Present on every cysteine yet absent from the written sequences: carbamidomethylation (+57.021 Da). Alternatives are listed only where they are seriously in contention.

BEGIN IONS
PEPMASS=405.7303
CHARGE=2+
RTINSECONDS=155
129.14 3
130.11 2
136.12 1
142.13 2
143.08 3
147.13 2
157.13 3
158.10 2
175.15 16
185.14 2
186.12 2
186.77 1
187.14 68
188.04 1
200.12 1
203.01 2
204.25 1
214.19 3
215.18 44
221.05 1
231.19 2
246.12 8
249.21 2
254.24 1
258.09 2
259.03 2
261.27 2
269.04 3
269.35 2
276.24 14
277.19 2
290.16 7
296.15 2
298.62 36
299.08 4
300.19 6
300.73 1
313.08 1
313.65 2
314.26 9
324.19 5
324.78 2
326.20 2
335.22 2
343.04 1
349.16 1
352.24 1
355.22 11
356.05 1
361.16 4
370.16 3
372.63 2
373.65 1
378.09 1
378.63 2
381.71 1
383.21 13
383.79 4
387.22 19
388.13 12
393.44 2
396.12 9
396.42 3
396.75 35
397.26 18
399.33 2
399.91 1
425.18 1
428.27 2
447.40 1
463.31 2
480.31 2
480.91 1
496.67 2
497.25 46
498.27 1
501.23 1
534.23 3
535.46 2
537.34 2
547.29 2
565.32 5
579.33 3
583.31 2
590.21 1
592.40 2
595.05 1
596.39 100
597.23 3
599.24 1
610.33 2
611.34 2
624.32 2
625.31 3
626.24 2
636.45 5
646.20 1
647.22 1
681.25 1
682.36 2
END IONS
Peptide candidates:
- TLVNHAR	very high, 99%
Modified residues: none
Formula: C34H59N13O10
Calculated monoisotopic mass: 809.4508 Da
Precursor mass error: -5.8 ppm
Matched intensity: 65%
Bonds covered: 6 of 6
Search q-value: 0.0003
From protein: Proteasome alpha-type subunits domain-containing protein (AB1Y20_022179, A0AB34JFF4)
Residues: 87-93
Species: Prymnesium parvum
Precursor neutral mass: 809.446 Da
Order taken from the database: none
Assigned peaks: 157.13 y1-H2O, 175.15 y1, 187.14 a2, 215.18 b2, 246.12 y2, 249.21 y4²⁺, 298.62 y5²⁺, 314.26 b3, 355.22 y6²⁺, 383.21 y3, 396.75 parent-H2O²⁺, 497.25 y4, 498.27 y4 13C, 537.34 a5, 565.32 b5, 579.33 y5-NH3, 596.39 y5, 597.23 y5 13C, 636.45 b6

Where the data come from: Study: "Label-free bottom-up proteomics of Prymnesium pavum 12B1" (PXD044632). This one is from Prymnesium parvum. Conditions of this sample: strain: 12B1; material: lyophilized cell pellet; extract: tryptic peptides (urea/SDS lysate). Protease: trypsin. Mass spectrometer Orbitrap Fusion, fragmentation CID. The fragment scans are low resolution (about ±0.5 m/z).